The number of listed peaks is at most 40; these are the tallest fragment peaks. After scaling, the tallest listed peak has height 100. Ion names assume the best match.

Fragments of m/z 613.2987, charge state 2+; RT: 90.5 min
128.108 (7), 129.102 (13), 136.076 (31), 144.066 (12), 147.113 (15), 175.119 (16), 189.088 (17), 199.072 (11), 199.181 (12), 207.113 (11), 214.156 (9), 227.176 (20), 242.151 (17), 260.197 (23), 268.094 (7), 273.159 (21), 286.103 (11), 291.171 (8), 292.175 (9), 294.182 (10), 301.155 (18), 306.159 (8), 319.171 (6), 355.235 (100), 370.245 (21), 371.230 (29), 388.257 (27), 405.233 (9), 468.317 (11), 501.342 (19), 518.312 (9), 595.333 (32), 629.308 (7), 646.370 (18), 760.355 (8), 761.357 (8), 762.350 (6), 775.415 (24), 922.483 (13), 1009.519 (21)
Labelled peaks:
175.12	y1 +R
306.16	y2 +M
405.23	y3 +V
518.31	y4 +L
646.37	y5 +Q
775.42	y6 +E
922.48	y7 +F
1009.52	y8 +S
199.07	b2-18
286.10	b3-18
189.09	a2
Leading candidate: DTSFEQLVMR, very strong
Modified residues: none
Error: +1.6 ppm
Explained intensity: 23%
Bond coverage: 8 of 9
Source protein: Fatty acid synthase (A0A8R2R2F9)
Precursor neutral mass: 1224.583 Da

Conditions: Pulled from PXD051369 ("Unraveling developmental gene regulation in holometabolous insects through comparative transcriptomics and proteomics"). The analysed material came from Bombyx mori. Sample conditions: material: whole animal; time: pupa, day 3 post-pupation; stage: pupa. Digest: trypsin. Acquisition details: instrument Orbitrap Exploris 480, fragmentation HCD.